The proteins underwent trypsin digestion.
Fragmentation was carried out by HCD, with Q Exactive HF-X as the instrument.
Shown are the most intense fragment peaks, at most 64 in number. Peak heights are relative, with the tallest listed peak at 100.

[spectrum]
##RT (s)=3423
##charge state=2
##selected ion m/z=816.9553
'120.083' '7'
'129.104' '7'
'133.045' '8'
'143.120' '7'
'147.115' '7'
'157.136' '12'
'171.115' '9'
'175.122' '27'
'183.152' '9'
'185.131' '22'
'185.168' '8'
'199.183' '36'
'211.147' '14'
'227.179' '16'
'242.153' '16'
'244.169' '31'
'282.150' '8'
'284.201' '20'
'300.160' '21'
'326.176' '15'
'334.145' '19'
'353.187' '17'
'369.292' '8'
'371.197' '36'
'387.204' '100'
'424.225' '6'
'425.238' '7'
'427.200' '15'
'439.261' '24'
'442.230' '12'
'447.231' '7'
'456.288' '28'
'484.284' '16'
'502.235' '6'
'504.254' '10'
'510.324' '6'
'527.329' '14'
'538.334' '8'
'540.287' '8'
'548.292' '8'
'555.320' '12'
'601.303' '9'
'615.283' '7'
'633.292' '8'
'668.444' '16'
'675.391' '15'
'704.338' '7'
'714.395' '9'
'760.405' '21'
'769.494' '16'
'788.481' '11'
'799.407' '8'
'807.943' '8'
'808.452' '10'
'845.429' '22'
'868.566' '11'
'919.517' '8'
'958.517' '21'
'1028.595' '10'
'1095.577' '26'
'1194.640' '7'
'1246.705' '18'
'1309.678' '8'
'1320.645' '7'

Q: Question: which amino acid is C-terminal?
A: Arginine, i.e. R.

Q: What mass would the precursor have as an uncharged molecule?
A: By the relation M = (m/z − 1.00728) × 2, M is 1631.896 Da.

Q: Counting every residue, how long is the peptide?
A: The peptide is 14 residues long.

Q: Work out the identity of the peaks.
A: 175.122 [y1], 387.204 [y3], 502.235 [y4], 601.303 [y5], 714.395 [y6], 845.429 [y7], 958.517 [y8], 1095.577 [y9], 548.292 [y9²⁺], 1194.640 [y10], 1309.678 [y11], 760.405 [y13²⁺], 211.147 [b2], 439.261 [b4], 538.334 [b5], 675.391 [b6], 788.481 [b7], 919.517 [b8], 1246.705 [b11], 183.152 [a2], 807.943 [parent-H2O²⁺], 326.176 [internal PLD], 808.452 [parent-H2O²⁺ isotope]

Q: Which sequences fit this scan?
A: LPLDVHLMIVDPDR, probability 0.99

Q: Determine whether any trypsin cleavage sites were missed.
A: None present.